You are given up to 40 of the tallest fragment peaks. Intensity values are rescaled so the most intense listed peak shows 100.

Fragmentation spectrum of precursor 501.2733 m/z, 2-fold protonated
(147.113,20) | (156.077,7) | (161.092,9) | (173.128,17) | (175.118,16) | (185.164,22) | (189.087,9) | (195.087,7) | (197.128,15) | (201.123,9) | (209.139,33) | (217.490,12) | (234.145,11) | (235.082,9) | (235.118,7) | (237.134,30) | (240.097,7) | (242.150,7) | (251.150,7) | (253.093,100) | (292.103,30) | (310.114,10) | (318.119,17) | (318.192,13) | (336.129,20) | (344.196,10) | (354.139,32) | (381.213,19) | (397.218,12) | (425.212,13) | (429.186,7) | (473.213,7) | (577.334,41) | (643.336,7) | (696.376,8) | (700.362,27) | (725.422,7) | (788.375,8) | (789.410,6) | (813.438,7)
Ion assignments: 147.113 = y1 | 234.145 = y2 | 381.213 = y3 | 577.334 = y5 | 425.212 = b4 | 696.376 = y6-H2O | 397.218 = a4
Rank 1: SSLHPVFSK (secure, 99%)
PTMs: none; Chemical formula: C46H72N12O13; Theoretical neutral mass: 1000.5342 Da; Matched intensity: 19%; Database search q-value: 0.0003; Protein's organism: Homo sapiens; Neutral mass: 1000.532 Da; Order taken from the database: S1-H4, P5-V6

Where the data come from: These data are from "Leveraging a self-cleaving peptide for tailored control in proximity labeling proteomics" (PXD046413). The sample material stems from Homo sapiens. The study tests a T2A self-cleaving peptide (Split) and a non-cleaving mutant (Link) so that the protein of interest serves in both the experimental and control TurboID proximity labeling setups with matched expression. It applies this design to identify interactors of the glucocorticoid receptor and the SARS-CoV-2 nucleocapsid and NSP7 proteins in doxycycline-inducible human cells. Sample conditions: material: cells; extract: streptavidin pull-down of biotinylated proteins. The enzyme used for digestion was trypsin. Instrument for these spectra: Q Exactive HF. Peaks come from MaxQuant's processed lists, in which most multiply charged fragments are given as 1+.